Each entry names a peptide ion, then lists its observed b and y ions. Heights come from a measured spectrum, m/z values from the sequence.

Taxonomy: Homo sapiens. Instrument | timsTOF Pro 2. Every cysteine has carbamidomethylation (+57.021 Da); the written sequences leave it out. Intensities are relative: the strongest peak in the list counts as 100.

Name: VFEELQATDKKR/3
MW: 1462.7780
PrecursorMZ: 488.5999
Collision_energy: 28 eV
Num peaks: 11
273.672 24 y4 2+
431.309 31 y3
480.285 34 y8 2+
544.807 100 y9 2+
609.328 79 y10 2+
647.383 29 y5
682.862 99 y11 2+
718.421 37 y6
846.479 54 y7
959.563 27 y8
1088.606 20 y9

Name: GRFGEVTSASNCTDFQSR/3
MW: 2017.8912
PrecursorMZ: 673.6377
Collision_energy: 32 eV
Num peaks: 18
417.709 90 b8 2+
496.743 55 b10 2+
514.217 90 y8 2+
537.278 34 y4
547.262 56 b5
553.765 46 b11 2+
646.331 52 b6
652.305 54 y5
747.378 40 b7
753.353 64 y6
834.410 23 b8
905.448 7 b9
913.383 100 y7
1027.426 53 y8
1106.522 64 b11
1114.458 28 y9
1185.495 58 y10
1266.553 24 b12

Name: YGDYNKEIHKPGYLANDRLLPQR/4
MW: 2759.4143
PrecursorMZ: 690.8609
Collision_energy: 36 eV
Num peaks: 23
221.092 15 b2
336.119 28 b3
391.753 33 y6 2+
400.230 17 y3
513.314 18 y4
560.757 35 b9 2+
613.225 26 b5
624.804 74 b10 2+
626.398 41 y5
708.391 24 y12 2+
741.320 11 b6
756.918 100 y13 2+
782.500 21 y6
820.965 21 y14 2+
839.915 40 b14 2+
870.363 10 b7
889.495 34 y15 2+
946.037 14 y16 2+
983.447 29 b8
1010.558 21 y17 2+
1120.506 18 b9
1195.691 9 y10
1248.601 10 b10

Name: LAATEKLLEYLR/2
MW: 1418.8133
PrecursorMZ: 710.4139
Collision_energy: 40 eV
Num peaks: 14
451.266 100 y3
486.256 41 b5
580.309 66 y4
614.351 32 b6
693.393 80 y5
727.435 57 b7
806.477 50 y6
840.519 38 b8
934.572 53 y7
969.562 32 b9
1063.615 28 y8
1132.625 49 b10
1164.662 51 y9
1235.699 50 y10

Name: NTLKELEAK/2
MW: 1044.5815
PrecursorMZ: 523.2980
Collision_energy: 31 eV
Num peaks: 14
216.098 55 b2
218.150 83 y2
329.182 74 b3
347.193 40 y3
457.277 25 b4
460.277 63 y4
586.320 9 b5
589.319 32 y5
699.404 51 b6
717.414 100 y6
828.446 64 b7
830.498 25 y7
899.483 31 b8
931.546 51 y8

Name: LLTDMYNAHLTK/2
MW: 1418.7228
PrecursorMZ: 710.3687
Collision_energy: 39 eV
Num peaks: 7
361.245 89 y3
498.303 97 y4
574.291 100 b5
846.447 62 y7
1092.514 27 y9
1172.577 64 b10
1193.562 49 y10

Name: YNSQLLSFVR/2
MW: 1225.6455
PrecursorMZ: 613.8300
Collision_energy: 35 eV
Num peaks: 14
274.187 27 y2
278.114 37 b2
365.146 52 b3
421.256 36 y3
493.204 43 b4
508.288 58 y4
606.288 27 b5
621.372 100 y5
719.372 26 b6
734.456 69 y6
806.404 46 b7
862.515 96 y7
949.547 51 y8
1063.589 34 y9

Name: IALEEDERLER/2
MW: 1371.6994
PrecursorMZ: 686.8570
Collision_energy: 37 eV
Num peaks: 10
298.213 100 b3
573.347 65 y4
671.325 47 b6
702.389 70 y5
817.416 63 y6
946.459 65 y7
1069.552 11 b9
1075.501 10 y8
1188.585 47 y9
1198.595 56 b10

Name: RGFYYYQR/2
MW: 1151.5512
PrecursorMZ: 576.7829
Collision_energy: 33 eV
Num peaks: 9
361.198 45 b3
524.262 63 b4
629.304 55 y4
687.325 97 b5
792.367 81 y5
850.388 64 b6
939.436 100 y6
978.447 54 b7
996.457 51 y7

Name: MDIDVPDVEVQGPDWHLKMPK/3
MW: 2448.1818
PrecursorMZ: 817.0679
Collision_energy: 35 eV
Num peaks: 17
247.075 22 b2
360.159 17 b3
475.186 52 b4
503.301 19 y4
574.254 53 b5
604.816 31 y10 2+
668.845 28 y11 2+
671.307 14 b6
832.435 19 y14 2+
889.948 23 y15 2+
938.475 100 y16 2+
988.009 26 y17 2+
1045.522 33 y18 2+
1102.064 51 y19 2+
1159.578 20 y20 2+
1208.625 27 y10
1564.794 18 y13

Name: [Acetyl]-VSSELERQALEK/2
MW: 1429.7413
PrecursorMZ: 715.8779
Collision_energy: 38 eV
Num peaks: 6
389.239 45 y3
445.193 54 b4
558.277 97 b5
744.436 43 y6
873.479 100 y7
1042.516 33 b9